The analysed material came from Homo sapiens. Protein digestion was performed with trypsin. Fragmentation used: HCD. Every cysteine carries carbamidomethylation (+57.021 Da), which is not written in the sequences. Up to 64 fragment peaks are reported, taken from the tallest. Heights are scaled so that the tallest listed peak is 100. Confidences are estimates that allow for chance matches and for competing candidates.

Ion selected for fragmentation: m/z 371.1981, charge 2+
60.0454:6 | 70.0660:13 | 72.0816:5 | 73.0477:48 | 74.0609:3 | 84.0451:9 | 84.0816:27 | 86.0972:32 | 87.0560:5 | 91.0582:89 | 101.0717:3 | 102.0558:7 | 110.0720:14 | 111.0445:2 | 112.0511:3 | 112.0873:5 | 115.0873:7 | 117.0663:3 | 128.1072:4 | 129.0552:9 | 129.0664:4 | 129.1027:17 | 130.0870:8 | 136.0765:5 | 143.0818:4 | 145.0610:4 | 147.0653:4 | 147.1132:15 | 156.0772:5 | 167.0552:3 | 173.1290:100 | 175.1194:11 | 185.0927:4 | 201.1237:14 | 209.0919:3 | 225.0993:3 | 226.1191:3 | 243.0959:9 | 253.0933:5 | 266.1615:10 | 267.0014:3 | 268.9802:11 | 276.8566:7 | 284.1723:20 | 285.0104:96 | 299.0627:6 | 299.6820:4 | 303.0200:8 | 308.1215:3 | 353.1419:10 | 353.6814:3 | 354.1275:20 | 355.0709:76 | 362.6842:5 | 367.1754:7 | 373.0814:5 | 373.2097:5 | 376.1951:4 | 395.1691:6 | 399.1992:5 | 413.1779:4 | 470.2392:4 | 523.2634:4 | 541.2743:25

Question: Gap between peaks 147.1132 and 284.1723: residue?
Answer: The difference is 137.0591, which corresponds to histidine (H), residue mass 137.0589.

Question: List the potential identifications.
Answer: SIAADHK (very strong)

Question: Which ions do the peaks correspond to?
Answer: a1 60.0454, immonium K-NH3 84.0816, immonium L/I 86.0972, immonium H 110.0720, y1-H2O 129.1027, y1-NH3 130.0870, y1 147.1132, a2 173.1290, b2 201.1237, y2-H2O 266.1615, y2 284.1723, prec-NH3^2 362.6842, int. AADH 395.1691, y3 399.1992, y4 470.2392, y5-H2O 523.2634, y5 541.2743

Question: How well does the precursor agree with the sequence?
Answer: Theoretical m/z 371.1981; mass error -0.1 ppm.

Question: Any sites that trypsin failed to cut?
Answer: No missed cleavages.

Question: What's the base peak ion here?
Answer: m/z 173.1290 corresponds to a2, i.e. the first 2 residues (SI), charge 1+, minus CO.